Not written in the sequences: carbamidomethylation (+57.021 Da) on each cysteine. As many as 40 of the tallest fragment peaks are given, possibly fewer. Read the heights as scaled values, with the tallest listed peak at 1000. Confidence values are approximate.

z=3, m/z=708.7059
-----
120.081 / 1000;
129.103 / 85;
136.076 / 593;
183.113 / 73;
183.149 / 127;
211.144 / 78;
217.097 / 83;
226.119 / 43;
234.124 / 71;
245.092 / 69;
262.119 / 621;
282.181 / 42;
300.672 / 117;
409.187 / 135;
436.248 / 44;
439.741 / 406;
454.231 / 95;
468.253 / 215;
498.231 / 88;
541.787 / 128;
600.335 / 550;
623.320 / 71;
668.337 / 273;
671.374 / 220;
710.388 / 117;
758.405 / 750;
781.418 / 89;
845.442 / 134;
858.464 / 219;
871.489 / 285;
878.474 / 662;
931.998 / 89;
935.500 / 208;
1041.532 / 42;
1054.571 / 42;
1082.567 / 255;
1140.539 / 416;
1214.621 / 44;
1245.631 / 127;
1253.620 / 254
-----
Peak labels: y5 600.335, y5(2+) 300.672, y6 671.374, y7 758.405, y8 871.489, y8(2+) 436.248, y11 1214.621, y15(2+) 858.464, y16(2+) 931.998, b2 262.119, b3 409.187, b9 1140.539, b10 1253.620, y1-H2O 129.103, y10-NH3 1082.567, y10-NH3(2+) 541.787, b2-NH3 245.092, a2 234.124, int(PDLQ) 454.231, immonium F 120.081, immonium Y 136.076
Rank 1: FNFPYKIDDILSAPDLQK
ID confidence: 90%
PTMs: none | Molecular formula: C100H150N22O29 | Precursor error: +0.9 ppm | Backbone bonds with an ion: 8 of 17 | Protein match: Armadillo repeat-containing X-linked protein 1 (ARMCX1, Q9P291) | Position in protein: 192-209 | Order taken from the database: F1-N2, P4-I7, P14-K18

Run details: Sample organism: Homo sapiens. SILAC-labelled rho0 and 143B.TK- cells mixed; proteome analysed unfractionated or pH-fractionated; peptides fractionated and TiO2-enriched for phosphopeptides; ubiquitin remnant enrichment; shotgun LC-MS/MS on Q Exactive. Recorded for this sample: material: cells; strain: 143B.TK- and its rho0 derivative (mixed); method: SILAC labelling, Q Exactive; silac mix: rho0 cells versus parental 143B.TK- cells. Digestion of the proteins employed trypsin. Note that fragmentation was by HCD.